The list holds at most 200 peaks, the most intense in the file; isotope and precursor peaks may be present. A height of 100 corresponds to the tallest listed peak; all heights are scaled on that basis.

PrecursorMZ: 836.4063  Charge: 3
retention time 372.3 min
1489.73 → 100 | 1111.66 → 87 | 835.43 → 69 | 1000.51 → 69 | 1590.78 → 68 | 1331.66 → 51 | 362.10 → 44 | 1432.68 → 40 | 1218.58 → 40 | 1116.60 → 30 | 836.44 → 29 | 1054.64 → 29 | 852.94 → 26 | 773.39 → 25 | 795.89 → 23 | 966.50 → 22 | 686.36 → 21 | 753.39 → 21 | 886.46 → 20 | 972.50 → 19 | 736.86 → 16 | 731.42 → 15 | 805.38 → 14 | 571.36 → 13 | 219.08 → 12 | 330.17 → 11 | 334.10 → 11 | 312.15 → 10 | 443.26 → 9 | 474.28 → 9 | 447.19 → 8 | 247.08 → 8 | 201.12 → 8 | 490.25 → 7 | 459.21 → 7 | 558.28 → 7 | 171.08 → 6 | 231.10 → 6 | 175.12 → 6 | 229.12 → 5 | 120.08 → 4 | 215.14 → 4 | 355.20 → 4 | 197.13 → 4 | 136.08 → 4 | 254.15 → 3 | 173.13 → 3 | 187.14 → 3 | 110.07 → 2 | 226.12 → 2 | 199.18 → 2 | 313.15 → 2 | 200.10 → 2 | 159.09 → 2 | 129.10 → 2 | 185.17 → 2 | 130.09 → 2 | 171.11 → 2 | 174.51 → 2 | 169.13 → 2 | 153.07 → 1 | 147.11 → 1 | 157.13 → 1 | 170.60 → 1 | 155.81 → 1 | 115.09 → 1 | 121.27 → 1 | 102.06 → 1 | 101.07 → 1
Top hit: DMDLTEVITGTLW(+31.99)NLSSHDSIK
Chance of being right: 90%
Mods: dioxidation on W13
Monoisotopic mass: 2506.1897 Da
Bond coverage: 10 of 21
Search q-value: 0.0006
Organism: Homo sapiens
Observed mass: 2506.197 Da
Fragment ions: {"102.06": "immonium E", "110.07": "immonium H", "129.10": "y1-H2O+", "130.09": "y1-NH3+", "147.11": "y1+", "159.09": "immonium W", "173.13": "LS-CO internal", "187.14": "LT-CO internal", "197.13": "LT-H2O internal", "201.12": "LS internal", "215.14": "LT internal", "219.08": "a2+", "229.12": "DL internal", "231.10": "TE internal", "247.08": "b2+", "312.15": "DLT-H2O internal", "330.17": "DLT internal", "334.10": "a3+", "362.10": "b3+", "459.21": "DLTE internal", "736.86": "y13-NH3++", "773.39": "y7+", "795.89": "y14++", "886.46": "y8+", "1000.51": "y9+", "1218.58": "y10+", "1331.66": "y11+", "1489.73": "y13+", "1590.78": "y14+"}

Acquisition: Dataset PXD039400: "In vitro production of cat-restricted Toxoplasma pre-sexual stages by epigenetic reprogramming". Organisms in this study: Homo sapiens and Toxoplasma gondii RH. Digestion was done with trypsin. Spectra were acquired on Q Exactive HF.